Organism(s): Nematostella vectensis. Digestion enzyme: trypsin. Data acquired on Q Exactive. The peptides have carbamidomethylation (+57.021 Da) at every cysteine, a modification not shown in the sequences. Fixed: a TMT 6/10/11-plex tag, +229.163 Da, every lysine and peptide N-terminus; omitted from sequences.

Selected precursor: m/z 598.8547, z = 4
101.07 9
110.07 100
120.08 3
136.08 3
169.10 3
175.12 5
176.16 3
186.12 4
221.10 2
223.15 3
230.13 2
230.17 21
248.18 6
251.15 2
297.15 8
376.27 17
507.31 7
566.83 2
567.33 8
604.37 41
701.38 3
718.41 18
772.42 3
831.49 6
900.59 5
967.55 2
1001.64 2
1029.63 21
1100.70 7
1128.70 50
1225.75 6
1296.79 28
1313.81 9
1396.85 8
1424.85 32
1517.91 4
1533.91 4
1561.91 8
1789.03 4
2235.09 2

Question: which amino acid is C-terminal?
Lysine, symbol K.

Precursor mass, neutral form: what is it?
The neutral mass is 2391.390 Da, from (m/z − 1.00728) × 4.

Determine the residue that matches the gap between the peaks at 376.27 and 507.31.
With a residue mass of 131.04, methionine (M) matches the gap of 131.04.

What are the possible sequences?
LKAEEVPAQHLNPMK
Probability correct: 0.99

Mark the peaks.
101.07 is immonium Q | 110.07 is immonium H | 169.10 is int(PA) | 223.15 is int(HL-CO) | 230.17 is whole tag | 251.15 is int(HL) | 297.15 is int(PAQ) | 376.27 is y_1 | 507.31 is y_2 | 604.37 is y_3 | 701.38 is y_4-NH3 | 718.41 is y_4 | 831.49 is y_5 | 900.59 is b_4 | 1001.64 is a_5 | 1029.63 is b_5 | 1100.70 is a_6 | 1128.70 is b_6 | 1225.75 is b_7 | 1296.79 is b_8 | 1396.85 is a_9 | 1424.85 is b_9 | 1533.91 is a_10 | 1561.91 is b_10 | 1789.03 is b_12